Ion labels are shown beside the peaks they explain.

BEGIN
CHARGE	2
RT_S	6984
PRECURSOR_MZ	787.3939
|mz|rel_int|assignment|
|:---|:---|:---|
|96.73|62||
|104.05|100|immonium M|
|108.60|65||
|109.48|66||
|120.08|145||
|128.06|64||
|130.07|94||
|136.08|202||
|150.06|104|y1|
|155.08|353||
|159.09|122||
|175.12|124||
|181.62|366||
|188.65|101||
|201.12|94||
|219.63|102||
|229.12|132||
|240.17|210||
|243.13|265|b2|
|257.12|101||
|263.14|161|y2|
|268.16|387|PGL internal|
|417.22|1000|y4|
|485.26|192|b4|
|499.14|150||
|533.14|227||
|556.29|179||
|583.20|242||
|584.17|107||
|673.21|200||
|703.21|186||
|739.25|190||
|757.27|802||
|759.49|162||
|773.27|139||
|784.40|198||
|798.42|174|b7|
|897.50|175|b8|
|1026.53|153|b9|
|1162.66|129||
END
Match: LELELAEVEMPGLM
Est. probability: 99%
PTMs: none
Molecular formula: C69H116N14O23S2
Monoisotopic mass: 1572.7779 Da
Mass error: -3.0 ppm
Matched intensity: 34%
Cleavages seen: 8 of 13
Termini: one end was not made by the enzyme
Order taken from the database: L1-E2, L3-E4, L5-E7, P11-G12

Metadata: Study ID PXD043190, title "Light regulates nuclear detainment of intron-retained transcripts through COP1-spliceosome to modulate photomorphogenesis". Sample species: Arabidopsis thaliana. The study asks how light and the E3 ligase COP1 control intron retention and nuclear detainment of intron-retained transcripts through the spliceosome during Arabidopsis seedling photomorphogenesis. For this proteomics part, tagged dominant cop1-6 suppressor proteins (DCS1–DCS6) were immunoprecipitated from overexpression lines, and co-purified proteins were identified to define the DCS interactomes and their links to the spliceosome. Protease used: trypsin. Spectra from Orbitrap Fusion, fragmentation method HCD.